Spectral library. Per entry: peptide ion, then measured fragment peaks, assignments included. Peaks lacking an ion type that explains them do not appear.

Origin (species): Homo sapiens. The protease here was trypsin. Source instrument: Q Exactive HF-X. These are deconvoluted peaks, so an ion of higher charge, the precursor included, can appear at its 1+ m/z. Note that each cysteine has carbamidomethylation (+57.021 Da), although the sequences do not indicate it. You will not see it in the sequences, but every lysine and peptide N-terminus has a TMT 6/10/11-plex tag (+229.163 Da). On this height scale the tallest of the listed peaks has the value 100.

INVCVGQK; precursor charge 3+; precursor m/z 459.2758
```
101.071=4 = immonium Q
133.043=38 = immonium C(cam)
230.171=75 = cleaved tag
244.158=4 = y2-NH3++
315.260=6 = a1
343.255=21 = b1
376.276=61 = y1
429.304=5 = a2
457.299=100 = b2
487.309=9 = y2-NH3
504.335=14 = y2
528.372=25 = a3
544.330=7 = y3-NH3
556.367=44 = b3
561.356=58 = y3
660.426=11 = y4
688.403=11 = a4
716.398=21 = b4
```
Confidence in the match: 99%

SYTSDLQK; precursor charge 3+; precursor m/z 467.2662
```
136.076=26 = immonium Y
230.171=100 = cleaved tag
244.159=6 = y2-NH3++
317.203=18 = b1
358.266=12 = y1-H2O
376.277=58 = y1
452.272=7 = a2
480.266=21 = b2
487.309=22 = y2-NH3
504.335=30 = y2
563.304=6 = b3-H2O
581.315=10 = b3
650.336=7 = b4-H2O
668.347=6 = b4
783.374=44 = b5
```
Confidence in the match: 99%

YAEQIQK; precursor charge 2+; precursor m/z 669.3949
```
101.071=4 = immonium Q
230.171=100 = cleaved tag
365.240=11 = a1
376.277=23 = y1
393.234=19 = b1
464.272=10 = b2
504.340=15 = y2
565.320=4 = a3
593.315=14 = b3
617.421=8 = y3
693.379=5 = a4
721.374=20 = b4
745.480=6 = y4
834.457=8 = b5
874.523=5 = y5
945.560=8 = y6
```
Confidence in the match: 99%

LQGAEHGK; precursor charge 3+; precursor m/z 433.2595
```
101.071=3 = immonium Q
102.055=9 = immonium E
110.072=52 = immonium H
230.171=100 = cleaved tag
285.682=15 = y3++
315.260=3 = a1
343.255=5 = b1
376.277=12 = y1
471.314=6 = b2
528.336=16 = b3
570.356=4 = y3
599.373=14 = b4
700.422=7 = a5
728.416=10 = b5
938.493=2 = y7-NH3
```
Confidence in the match: 99%

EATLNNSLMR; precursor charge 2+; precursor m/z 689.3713
```
102.055=4 = immonium E
104.053=4 = immonium M
112.087=4 = immonium R-NH3
158.093=7 = y1-NH3
175.119=33 = y1
230.171=100 = cleaved tag
289.133=7 = y2-NH3
306.160=2 = y2
331.219=9 = a1
359.213=11 = b1
430.251=5 = b2
513.287=2 = b3-H2O
531.298=9 = b3
644.383=6 = b4
734.362=2 = y6
758.426=8 = b5
847.448=2 = y7
872.469=7 = b6
941.489=3 = b7-H2O
948.495=3 = y8
959.500=2 = b7
1019.531=8 = y9
1377.742=48 = precursor
```
Confidence in the match: 99%